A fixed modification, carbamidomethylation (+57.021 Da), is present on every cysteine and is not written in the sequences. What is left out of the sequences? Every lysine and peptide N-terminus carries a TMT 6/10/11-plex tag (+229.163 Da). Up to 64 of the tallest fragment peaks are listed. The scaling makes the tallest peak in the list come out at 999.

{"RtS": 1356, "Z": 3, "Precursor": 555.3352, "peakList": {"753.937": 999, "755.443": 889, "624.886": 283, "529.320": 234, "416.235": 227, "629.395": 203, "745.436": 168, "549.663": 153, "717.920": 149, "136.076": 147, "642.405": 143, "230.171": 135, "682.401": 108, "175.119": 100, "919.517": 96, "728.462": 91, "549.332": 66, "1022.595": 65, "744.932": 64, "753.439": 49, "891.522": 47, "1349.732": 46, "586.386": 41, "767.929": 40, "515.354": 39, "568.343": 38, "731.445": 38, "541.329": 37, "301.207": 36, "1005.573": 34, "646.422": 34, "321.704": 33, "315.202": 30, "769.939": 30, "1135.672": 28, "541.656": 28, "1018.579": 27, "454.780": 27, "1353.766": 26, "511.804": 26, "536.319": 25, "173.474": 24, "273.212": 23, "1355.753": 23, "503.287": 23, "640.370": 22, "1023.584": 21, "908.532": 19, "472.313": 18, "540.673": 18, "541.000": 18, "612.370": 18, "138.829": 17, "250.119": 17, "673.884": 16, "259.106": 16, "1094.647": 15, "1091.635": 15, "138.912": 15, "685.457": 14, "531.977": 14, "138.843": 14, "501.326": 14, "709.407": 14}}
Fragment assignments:
136.08 imm Y
175.12 y1+
230.17 intact tag
273.21 a1+
301.21 b1+
315.20 y3-NH3++
416.24 b2+
454.78 y5++
501.33 a3+
503.29 y6-NH3++
511.80 y6++
515.35 y2-NH3+
529.32 b3+
549.33 parent-H2O+++
549.66 parent-NH3+++
568.34 y7++
624.89 y8++
629.40 y3-NH3+
642.41 b4+
646.42 y3+
673.88 y9-NH3++
682.40 y9++
728.46 y4-NH3+
745.44 b9++
891.52 y5-NH3+
919.52 b6+
1005.57 y6-NH3+
1018.58 b7+
1022.60 y6+
1135.67 y7+
Candidate: ADIINYVNKR
Estimated confidence: firm
PTMs: only the fixed ones
Calculated monoisotopic mass: 1662.9823 Da
Bonds covered: 8 of 9
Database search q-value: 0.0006
Source protein: Uncharacterized protein (CHLRE_07g321400v5, A0A2K3DJ22)
Organism: Chlamydomonas reinhardtii
Measured neutral mass: 1662.984 Da

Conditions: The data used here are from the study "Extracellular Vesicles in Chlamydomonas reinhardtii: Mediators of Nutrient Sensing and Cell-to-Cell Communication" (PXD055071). In terms of species, the sample is from Chlamydomonas reinhardtii. Experimental condition: material: extracellular vesicles from culture medium. The protease used was trypsin. Acquisition: HCD on Orbitrap Fusion.